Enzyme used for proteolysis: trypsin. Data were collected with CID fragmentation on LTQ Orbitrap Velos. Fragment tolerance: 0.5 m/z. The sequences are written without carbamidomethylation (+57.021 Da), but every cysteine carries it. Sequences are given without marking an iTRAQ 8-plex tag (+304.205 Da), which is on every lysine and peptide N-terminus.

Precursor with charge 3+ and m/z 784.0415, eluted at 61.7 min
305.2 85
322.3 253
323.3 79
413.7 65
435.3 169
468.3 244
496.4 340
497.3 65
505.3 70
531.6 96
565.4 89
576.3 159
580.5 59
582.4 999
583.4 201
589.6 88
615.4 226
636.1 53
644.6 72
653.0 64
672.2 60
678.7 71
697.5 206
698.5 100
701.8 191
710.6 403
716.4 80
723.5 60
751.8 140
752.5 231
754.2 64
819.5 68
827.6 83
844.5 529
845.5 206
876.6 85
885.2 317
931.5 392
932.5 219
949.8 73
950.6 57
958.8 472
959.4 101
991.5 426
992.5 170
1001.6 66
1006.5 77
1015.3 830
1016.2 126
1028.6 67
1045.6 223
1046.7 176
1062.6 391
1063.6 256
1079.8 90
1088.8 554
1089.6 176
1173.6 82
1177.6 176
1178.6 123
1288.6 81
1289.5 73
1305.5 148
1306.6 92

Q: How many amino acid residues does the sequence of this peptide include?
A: A total of 16 residues.

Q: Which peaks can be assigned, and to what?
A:
- 322.3: y2 +FR
- 435.3: y3 +L
- 582.4: y4 +F
- 697.5: y5 +D
- 931.5: y7 +FS
- 1045.6: y8 +N
- 1173.6: y9 +Q
- 1288.6: y10 +D
- 754.2: y12 2+ +FA
- 468.3: b1 +Y
- 615.4: b2 +M[Oxidation]
- 716.4: b3 +T
- 844.5: b4 +Q
- 991.5: b5 +F
- 496.4: b5 2+
- 1062.6: b6 +A
- 1177.6: b7 +D
- 589.6: b7 2+
- 1305.5: b8 +Q
- 710.6: b9 2+ +N
- 827.6: b11 2+ +FS
- 885.2: b12 2+ +D
- 958.8: b13 2+ +F
- 1015.3: b14 2+ +L
- 1088.8: b15 2+ +F
- 305.2: y2-NH3
- 565.4: y4-NH3
- 1028.6: y8-NH3
- 583.4: y4 M+1
- 698.5: y5 M+1
- 845.5: b4 M+1
- 932.5: y7 M+1
- 992.5: b5 M+1
- 1046.7: y8 M+1
- 1063.6: b6 M+1
- 1178.6: b7 M+1
- 1289.5: y10 M+1
- 1306.6: b8 M+1

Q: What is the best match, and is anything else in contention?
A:
- YM[Oxidation]TQFADQNFSDFLFR (very strong, 99%)